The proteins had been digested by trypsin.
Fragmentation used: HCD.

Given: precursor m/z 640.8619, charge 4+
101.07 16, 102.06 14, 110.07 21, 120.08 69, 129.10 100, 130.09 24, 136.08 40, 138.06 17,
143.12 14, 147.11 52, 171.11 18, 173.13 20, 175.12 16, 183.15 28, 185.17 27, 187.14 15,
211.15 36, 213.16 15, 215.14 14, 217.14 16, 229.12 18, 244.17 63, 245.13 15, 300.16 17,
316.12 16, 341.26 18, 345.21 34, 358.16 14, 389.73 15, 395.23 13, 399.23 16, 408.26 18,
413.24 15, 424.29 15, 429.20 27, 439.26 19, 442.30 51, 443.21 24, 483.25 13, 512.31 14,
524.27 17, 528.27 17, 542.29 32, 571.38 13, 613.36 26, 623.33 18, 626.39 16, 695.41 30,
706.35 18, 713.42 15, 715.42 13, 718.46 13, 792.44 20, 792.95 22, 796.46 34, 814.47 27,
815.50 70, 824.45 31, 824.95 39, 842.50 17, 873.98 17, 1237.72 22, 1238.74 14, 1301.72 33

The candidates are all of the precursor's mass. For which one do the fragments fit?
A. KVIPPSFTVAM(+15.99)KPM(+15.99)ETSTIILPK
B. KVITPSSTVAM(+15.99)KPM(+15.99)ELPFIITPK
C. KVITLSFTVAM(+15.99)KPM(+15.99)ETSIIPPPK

Final answer: B, KVITPSSTVAM(+15.99)KPM(+15.99)ELPFIITPK.

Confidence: very high
Fragment matches: 102.06 Imm-E; 120.08 Imm-F; 129.10 y1-H2O; 130.09 y1-NH3; 143.12 int(VA-CO); 147.11 y1; 171.11 int(VA); 185.17 int(VI-CO); 187.14 int(IT-CO); 211.15 b2-NH3; 213.16 int(VI); 215.14 int(IT); 217.14 int(PF-CO); 244.17 y2; 245.13 int(PF); 341.26 b3; 345.21 y3; 408.26 y7^2; 424.29 b4-H2O; 442.30 b4; 571.38 y5; 626.39 b6; 695.41 b7-H2O; 713.42 b7; 715.42 y12^2; 718.46 y6; 796.46 b8-H2O; 814.47 b8; 815.50 y7; 824.45 y14^2; 824.95 y14^2 iso1; 873.98 y15^2; 1237.72 y11-CH4SO; 1301.72 y11